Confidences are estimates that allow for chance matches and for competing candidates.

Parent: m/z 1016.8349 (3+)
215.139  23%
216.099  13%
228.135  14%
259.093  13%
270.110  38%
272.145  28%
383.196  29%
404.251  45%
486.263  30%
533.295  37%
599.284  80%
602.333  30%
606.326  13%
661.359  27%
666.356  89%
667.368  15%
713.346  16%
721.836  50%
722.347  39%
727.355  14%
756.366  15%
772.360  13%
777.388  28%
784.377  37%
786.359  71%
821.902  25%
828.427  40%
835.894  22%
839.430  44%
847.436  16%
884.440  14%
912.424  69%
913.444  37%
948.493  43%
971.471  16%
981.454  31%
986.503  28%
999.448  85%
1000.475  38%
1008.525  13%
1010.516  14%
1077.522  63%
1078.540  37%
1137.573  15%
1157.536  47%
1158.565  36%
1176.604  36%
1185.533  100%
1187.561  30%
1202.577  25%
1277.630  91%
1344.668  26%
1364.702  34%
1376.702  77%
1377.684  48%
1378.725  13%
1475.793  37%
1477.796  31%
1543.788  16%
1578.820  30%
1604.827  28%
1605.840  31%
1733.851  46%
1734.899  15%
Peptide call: (cam)-MLLADQGQSWKEEVVTVETWQEGSLK [0.30]; else M(cam)LLADQGQSWKEEVVTVETWQEGSLK [0.10]; else MLLADQGQSWK(cam)EEVVTVETWQEGSLK [0.05]
Annotation under the best match:
404.251	y4
486.263	internal KEEV
533.295	y5
661.359	y6
847.436	y7
948.493	y8
986.503	b17(2+)
1077.522	y9
1158.565	y10-H2O
1176.604	y10
1187.561	b10
1277.630	y11
1376.702	y12
1475.793	y13
1604.827	y14
1605.840	y14+i
1733.851	y15

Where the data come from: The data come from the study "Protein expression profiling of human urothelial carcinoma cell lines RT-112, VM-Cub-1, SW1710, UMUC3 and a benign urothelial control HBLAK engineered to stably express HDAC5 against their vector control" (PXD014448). Source organism: Homo sapiens. Recorded for this sample: strain: VM-CUB-1; material: cultured cells; genotype: empty vector control; health: urothelial carcinoma; medium: DMEM GlutaMAX with 10% fetal calf serum. Enzymatic digestion was performed using trypsin. Acquired on Q Exactive with HCD.